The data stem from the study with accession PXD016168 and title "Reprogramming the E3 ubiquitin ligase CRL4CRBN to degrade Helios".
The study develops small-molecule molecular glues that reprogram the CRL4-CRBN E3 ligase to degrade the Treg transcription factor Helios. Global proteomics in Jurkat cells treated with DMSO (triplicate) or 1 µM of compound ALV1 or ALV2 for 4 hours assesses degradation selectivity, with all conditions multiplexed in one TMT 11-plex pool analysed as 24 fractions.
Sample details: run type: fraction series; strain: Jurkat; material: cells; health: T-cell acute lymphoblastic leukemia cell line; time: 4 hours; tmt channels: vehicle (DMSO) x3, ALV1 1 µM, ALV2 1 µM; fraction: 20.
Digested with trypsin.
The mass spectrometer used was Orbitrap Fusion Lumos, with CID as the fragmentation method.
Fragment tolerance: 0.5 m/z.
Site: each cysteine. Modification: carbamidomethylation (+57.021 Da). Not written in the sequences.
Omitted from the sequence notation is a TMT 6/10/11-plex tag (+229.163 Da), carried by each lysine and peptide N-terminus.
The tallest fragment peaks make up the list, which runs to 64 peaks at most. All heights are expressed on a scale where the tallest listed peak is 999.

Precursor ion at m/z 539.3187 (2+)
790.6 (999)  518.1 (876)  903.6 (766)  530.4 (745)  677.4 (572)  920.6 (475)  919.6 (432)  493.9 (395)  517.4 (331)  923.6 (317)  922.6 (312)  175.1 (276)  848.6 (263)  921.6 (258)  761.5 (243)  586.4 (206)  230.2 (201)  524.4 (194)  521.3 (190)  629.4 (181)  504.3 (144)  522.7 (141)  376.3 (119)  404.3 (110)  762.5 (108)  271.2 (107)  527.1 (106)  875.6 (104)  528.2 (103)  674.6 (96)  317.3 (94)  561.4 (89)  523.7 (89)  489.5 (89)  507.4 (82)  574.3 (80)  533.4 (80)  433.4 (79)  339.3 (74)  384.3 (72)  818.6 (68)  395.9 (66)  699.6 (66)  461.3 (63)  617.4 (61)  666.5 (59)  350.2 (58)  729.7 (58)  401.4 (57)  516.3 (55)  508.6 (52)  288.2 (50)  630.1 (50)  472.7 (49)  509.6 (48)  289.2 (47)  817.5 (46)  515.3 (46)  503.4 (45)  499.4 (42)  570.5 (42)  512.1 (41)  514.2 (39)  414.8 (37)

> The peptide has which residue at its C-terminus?
Arginine, symbol R.

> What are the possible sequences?
SSICLLR (prob. 0.99)

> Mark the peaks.
m/z 175.1: y1
m/z 271.2: y2-17
m/z 288.2: y2
m/z 317.3: b1
m/z 376.3: a2
m/z 384.3: y3-17
m/z 401.4: y3
m/z 404.3: b2
m/z 489.5: a3
m/z 499.4: b3-18
m/z 517.4: b3
m/z 530.4: precursor-18^2
m/z 561.4: y4
m/z 674.6: y5
m/z 677.4: b4
m/z 761.5: y6
m/z 762.5: y6 isotope
m/z 790.6: b5
m/z 875.6: a6
m/z 903.6: b6

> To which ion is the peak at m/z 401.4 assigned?
The annotation at m/z 401.4 is y3, which stands for the last 3 residues (LLR), charge 1+.